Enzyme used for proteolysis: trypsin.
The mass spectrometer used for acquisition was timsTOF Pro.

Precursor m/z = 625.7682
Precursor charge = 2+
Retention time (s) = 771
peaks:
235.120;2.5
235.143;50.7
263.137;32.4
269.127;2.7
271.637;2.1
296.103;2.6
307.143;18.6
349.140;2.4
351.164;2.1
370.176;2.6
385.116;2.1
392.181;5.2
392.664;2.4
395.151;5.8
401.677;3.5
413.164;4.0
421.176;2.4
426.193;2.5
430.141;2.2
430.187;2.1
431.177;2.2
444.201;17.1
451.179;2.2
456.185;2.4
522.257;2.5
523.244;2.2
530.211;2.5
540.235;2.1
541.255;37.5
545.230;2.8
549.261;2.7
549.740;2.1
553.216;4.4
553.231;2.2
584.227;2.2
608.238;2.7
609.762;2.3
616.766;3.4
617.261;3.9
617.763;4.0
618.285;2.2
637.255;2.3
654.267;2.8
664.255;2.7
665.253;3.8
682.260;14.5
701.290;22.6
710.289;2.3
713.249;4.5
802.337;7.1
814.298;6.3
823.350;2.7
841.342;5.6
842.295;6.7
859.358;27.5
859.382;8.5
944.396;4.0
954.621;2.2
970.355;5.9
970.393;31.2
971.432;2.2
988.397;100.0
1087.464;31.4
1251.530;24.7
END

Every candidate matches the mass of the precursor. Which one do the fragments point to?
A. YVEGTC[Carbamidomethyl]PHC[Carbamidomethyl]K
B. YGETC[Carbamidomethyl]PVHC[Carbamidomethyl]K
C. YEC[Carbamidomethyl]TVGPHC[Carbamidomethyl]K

A.

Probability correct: 0.99
Peaks accounted for: 307.143 (y2); 444.201 (y3); 541.255 (y4); 701.290 (y5); 802.337 (y6); 401.677 (y6 2+); 859.358 (y7); 430.187 (y7 2+); 988.397 (y8); 1087.464 (y9); 263.137 (b2); 392.181 (b3); 710.289 (b6); 944.396 (b8); 426.193 (y3-H2O); 523.244 (y4-H2O); 392.664 (y6-H2O 2+); 841.342 (y7-H2O); 421.176 (y7-H2O 2+); 970.393 (y8-H2O); 235.143 (a2); 616.766 (parent-H2O 2+); 617.261 (parent-NH3 2+); 235.120 (int(PH)); 395.151 (int(C[Carbamidomethyl]PH)); 617.763 (parent-NH3 2+ isotope)